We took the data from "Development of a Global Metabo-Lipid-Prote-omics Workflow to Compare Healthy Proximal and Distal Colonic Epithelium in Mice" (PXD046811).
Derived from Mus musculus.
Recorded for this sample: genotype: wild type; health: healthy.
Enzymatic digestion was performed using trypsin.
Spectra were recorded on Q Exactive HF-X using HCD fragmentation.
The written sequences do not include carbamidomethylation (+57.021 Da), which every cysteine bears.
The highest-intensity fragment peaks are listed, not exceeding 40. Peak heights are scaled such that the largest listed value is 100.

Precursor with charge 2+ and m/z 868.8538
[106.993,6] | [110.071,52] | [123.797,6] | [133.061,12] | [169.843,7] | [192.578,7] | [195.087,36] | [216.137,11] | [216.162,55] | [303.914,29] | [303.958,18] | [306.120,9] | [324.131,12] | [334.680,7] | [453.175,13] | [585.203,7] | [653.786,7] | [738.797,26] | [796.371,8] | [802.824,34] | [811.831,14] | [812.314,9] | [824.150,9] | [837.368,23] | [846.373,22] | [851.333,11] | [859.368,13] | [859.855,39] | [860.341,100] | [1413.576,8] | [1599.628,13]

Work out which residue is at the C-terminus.
Asparagine [N].

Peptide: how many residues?
15 residues long.

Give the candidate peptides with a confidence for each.
HGEETEEERSYEGAN - confident, 99%

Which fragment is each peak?
mz,ion
110.071,immonium H
133.061,y1
195.087,b2
306.120,b3-H2O
324.131,b3
453.175,b4
738.797,b12++
796.371,y7
802.824,b14++
812.314,b7
859.855,precursor-H2O++
860.341,precursor-NH3++
1413.576,y12
1599.628,y14

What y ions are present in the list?
y1, y7, y12 and y14.

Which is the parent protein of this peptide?
Secretogranin-1 (Chgb, P16014), residues 399 to 413.